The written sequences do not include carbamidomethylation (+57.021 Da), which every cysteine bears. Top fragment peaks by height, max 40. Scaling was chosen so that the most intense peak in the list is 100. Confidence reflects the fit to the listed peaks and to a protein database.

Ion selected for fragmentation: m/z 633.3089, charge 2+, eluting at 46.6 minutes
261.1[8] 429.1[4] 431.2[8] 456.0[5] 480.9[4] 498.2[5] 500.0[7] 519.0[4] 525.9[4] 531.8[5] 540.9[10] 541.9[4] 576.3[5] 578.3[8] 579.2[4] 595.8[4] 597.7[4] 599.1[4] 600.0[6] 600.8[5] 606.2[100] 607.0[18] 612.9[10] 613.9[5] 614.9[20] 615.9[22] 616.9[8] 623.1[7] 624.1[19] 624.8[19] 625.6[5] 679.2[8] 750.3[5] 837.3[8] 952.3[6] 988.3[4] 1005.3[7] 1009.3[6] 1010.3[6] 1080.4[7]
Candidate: ANAGDSATFGINK (0.99)
Molecular formula: C53H84N16O20 | Error: -1.2 ppm | Cleavages seen: 10 of 12 | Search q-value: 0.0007 | From protein: Seminal fluid protein (A0A220K8K6) | Order taken from the database: G10-I11, N12-K13
Fragment annotation: y2+ = 261.1, b5+ = 429.1, y4+ = 431.2, b6-H2O+ = 498.2, y11++ = 540.9, y5+ = 578.3, y5+ 13C = 579.2, y12++ = 597.7, precursor-H2O++ = 624.1, y6+ = 679.2, y7+ = 750.3, y8+ = 837.3, y9+ = 952.3, b11-NH3+ = 988.3, b11+ = 1005.3, y10+ = 1009.3, y11+ = 1080.4

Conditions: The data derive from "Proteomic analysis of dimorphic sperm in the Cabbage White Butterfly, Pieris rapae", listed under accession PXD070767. The analysed material came from Pieris rapae rapae. Conditions of this sample: health: wild-caught adult male. Enzyme used for proteolysis: trypsin. Data were collected with CID fragmentation on Orbitrap Fusion Lumos. Fragments were measured at unit resolution, so match them within 0.5 m/z.